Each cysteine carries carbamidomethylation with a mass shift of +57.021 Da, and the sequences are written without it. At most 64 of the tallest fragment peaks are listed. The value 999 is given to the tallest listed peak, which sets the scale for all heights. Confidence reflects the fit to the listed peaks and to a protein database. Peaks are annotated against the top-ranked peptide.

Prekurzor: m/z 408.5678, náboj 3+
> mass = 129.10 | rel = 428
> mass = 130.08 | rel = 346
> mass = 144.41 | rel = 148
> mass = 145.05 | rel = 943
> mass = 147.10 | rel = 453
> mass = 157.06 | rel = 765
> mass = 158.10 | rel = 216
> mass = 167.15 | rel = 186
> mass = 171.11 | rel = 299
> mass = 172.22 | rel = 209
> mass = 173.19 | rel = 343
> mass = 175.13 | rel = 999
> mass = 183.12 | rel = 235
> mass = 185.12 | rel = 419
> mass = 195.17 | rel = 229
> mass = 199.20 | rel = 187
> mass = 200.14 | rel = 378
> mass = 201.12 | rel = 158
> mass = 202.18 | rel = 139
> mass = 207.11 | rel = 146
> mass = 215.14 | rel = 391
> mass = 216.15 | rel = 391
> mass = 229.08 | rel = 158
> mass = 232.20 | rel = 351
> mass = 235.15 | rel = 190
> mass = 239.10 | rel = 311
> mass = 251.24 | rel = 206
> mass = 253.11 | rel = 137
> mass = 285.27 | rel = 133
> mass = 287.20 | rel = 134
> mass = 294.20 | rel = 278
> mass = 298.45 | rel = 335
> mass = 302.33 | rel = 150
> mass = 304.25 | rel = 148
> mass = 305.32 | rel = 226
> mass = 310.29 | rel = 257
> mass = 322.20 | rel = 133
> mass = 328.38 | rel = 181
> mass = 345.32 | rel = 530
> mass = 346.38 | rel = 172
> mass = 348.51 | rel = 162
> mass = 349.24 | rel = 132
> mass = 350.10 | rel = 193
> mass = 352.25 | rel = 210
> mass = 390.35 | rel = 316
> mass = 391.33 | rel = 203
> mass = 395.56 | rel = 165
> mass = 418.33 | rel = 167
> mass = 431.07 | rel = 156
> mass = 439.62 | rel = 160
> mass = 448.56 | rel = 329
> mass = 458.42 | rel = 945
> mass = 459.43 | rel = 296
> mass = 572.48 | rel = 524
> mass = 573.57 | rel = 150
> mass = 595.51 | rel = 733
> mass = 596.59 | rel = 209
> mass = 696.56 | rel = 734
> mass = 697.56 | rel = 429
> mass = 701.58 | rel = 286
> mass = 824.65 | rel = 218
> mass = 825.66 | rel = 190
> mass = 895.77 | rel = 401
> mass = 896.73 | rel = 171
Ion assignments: 175.13 (y1), 232.20 (y2), 345.32 (y3), 173.19 (y3++), 458.42 (y4), 595.51 (y5), 298.45 (y5++), 696.56 (y6), 824.65 (y7), 895.77 (y8), 448.56 (y8++), 145.05 (b2), 328.38 (y3-NH3), 459.43 (y4 M+1), 596.59 (y5 M+1), 697.56 (y6 M+1), 896.73 (y8 M+1)
Assignment: SGAIAQTHLLGR 99%
Chemical formula: C52H90N18O16
Error: +2.7 ppm
Share of listed intensity explained: 42%
Backbone bonds with an ion: 9 of 11
Neutral mass: 1222.682 Da
Order taken from the database: S1-G2, A3-I4

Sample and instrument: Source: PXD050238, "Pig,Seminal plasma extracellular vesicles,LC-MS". Organism: Sus scrofa domesticus. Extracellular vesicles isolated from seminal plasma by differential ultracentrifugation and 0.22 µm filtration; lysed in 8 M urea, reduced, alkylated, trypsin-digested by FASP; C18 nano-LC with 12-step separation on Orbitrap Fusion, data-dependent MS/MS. Sample details: strain: Yorkshire; material: seminal plasma extracellular vesicles; extract: ultracentrifugation-isolated vesicles, urea lysis, FASP trypsin digest. Proteins were subjected to digestion with trypsin. The instrument was Orbitrap Fusion, and the fragmentation method was HCD. The fragment scans are low resolution (about ±0.5 m/z).